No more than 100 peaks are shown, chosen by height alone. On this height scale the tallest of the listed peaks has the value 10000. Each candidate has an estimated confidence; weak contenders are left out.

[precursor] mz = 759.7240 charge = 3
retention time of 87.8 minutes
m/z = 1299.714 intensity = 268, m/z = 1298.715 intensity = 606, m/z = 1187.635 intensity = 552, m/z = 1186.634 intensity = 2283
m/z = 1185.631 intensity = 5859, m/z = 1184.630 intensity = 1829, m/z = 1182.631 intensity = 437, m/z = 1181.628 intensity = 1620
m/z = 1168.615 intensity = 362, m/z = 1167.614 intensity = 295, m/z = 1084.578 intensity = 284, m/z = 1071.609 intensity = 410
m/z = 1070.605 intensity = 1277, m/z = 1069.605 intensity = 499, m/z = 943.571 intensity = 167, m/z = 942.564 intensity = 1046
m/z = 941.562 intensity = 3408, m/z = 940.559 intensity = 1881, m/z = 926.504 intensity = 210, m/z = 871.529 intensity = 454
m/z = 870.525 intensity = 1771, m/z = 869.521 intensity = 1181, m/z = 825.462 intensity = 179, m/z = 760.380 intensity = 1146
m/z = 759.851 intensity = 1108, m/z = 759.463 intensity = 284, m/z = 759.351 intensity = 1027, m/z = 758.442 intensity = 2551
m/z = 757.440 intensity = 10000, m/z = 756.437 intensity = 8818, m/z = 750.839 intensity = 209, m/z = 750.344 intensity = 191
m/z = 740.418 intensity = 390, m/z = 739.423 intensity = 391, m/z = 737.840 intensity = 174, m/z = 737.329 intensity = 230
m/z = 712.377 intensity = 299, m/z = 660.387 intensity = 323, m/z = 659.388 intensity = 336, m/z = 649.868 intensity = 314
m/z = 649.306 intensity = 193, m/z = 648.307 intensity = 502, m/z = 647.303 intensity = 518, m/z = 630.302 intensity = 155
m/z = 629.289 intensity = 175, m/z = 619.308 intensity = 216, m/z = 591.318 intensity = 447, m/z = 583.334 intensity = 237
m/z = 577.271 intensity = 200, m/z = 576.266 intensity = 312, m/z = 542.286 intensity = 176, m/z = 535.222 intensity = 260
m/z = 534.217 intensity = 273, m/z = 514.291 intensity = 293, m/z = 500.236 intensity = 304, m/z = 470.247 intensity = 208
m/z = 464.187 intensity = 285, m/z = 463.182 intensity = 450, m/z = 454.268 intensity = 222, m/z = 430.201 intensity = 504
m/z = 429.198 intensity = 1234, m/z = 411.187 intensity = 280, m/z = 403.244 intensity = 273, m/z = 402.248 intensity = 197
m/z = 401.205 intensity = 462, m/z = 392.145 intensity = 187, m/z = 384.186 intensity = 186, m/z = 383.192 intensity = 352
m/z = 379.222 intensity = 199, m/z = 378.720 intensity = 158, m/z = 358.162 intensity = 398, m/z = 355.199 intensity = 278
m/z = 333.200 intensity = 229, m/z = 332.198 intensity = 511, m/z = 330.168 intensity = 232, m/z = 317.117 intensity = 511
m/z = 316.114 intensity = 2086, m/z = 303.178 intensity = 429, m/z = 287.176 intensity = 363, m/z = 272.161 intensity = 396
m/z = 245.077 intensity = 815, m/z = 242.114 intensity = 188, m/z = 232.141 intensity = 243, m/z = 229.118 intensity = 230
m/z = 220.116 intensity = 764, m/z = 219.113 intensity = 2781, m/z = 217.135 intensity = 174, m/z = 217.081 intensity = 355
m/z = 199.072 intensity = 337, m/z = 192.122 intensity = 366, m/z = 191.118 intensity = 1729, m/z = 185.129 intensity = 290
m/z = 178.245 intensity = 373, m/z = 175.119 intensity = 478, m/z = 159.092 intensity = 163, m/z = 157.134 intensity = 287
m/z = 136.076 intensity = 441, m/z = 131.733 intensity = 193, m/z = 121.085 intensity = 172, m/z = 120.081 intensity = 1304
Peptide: TGLYVDVSNFPGTTLEISHAR (90%)
Molecular formula: C101H157N27O33
Matched intensity: 8%
Bonds covered: 9 of 20
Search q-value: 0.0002
Neutral mass: 2276.150 Da
Specificity: one end was not made by the enzyme
Peak labels:
175.119	y(1)
470.247	y(4)
583.334	y(5)
712.377	y(6)
825.462	y(7)
926.504	y(8)
1084.578	y(10)
1181.628	y(11)
591.318	y(11)^2
272.161	b(3)
120.081	imm F
136.076	imm Y
121.085	imm F isotope
1182.631	y(11) isotope

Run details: Sample from Moorella thermoacetica ATCC 39073. Sample details: strain: ATCC 39073. Digested with trypsin. Recorded with HCD fragmentation (instrument: Orbitrap Fusion Lumos).